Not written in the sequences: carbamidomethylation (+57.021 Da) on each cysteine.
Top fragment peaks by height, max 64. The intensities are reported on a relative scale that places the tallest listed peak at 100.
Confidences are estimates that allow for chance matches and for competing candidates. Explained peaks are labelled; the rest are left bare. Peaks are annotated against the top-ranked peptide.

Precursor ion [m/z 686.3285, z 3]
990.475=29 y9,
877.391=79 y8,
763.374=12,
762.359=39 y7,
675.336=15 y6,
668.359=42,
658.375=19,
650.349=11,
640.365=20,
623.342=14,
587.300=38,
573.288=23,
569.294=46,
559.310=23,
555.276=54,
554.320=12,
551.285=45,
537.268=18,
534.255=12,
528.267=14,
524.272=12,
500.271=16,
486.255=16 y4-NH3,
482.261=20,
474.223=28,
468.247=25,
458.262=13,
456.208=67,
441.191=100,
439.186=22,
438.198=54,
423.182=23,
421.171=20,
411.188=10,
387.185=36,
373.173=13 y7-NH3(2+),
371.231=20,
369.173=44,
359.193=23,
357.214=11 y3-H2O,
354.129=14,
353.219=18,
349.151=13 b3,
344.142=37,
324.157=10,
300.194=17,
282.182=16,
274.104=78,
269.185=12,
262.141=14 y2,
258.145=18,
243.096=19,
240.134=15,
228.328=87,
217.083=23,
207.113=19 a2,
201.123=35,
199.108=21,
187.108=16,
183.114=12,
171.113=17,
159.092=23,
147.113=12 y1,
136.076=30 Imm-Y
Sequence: YANITFEEVLDSGDQLDK
Estimated confidence: probable
Close rivals: none found
Mods: none | Formula: C90H137N21O34 | Bonds covered: 7 of 17 | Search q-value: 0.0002 | Protein match: Serralysin (NCTC10529_01671, A0AAX2J4U5) | Residues: 563-580 | Measured neutral mass: 2055.964 Da | Stretches of unproven order: Y1-N3, I4-V9, G13-L16

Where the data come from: Source organism: Kingella kingae PYKK081. Sample details: strain: KK03; genotype: wild type; material: purified type IV pili; medium: chocolate agar. Protease for the digest: trypsin. MS instrument: Orbitrap Exploris 480.